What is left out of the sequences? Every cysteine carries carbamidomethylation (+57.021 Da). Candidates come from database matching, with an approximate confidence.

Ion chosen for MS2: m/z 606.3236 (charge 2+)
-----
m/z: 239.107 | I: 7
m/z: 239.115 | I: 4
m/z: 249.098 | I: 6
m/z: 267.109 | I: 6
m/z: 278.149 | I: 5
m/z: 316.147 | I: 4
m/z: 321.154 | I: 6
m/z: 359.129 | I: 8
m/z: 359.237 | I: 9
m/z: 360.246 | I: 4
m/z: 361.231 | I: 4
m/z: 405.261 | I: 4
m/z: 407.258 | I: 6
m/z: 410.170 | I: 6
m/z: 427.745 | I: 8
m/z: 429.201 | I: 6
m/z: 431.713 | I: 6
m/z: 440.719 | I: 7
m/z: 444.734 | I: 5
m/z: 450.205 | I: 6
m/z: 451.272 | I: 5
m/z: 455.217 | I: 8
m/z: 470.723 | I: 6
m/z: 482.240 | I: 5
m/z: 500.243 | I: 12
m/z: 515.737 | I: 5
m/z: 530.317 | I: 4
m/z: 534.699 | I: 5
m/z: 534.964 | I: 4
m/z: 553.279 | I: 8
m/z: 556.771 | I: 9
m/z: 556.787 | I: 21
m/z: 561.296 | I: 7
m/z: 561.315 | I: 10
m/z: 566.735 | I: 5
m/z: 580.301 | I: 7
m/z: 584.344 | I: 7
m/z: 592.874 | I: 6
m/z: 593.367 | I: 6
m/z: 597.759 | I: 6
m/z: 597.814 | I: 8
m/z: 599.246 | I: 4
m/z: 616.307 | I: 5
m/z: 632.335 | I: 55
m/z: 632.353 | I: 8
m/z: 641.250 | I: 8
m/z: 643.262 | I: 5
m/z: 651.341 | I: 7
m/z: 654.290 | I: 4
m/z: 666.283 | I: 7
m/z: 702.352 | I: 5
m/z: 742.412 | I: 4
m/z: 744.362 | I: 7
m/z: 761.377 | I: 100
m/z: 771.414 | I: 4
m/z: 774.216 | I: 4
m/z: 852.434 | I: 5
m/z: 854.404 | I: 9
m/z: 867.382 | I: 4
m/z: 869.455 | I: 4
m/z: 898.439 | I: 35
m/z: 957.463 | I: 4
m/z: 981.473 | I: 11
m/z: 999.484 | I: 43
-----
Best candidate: VLTHEASDIAR (99%)
PTMs: none; Elemental formula: C51H86N16O18; Mass error: +1.7 ppm; Explained intensity: 58%; Cleavages seen: 7 of 10; Neutral mass: 1210.633 Da; Stretches of unproven order: S7-D8, I9-R11
Peaks accounted for:
359.237: y3 +IAR
561.296: y5 +SD
632.335: y6 +A
761.377: y7 +E
898.439: y8 +H
999.484: y9 +T
500.243: y9^2+
556.787: y10^2+ +L
451.272: b4
580.301: b5 +E
651.341: b6 +A
744.362: y7-17
440.719: y8-18^2+
981.473: y9-18
597.814: precursor-17^2+
239.115: int(TH)
249.098: int(HE-18)
267.109: int(HE)
316.147: int(SDI)

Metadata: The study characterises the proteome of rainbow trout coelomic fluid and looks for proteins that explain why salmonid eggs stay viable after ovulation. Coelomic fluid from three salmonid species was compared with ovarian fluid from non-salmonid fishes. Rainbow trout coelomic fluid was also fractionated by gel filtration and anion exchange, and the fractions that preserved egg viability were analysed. Proteolysis: trypsin. For these measurements the instrument was timsTOF Pro.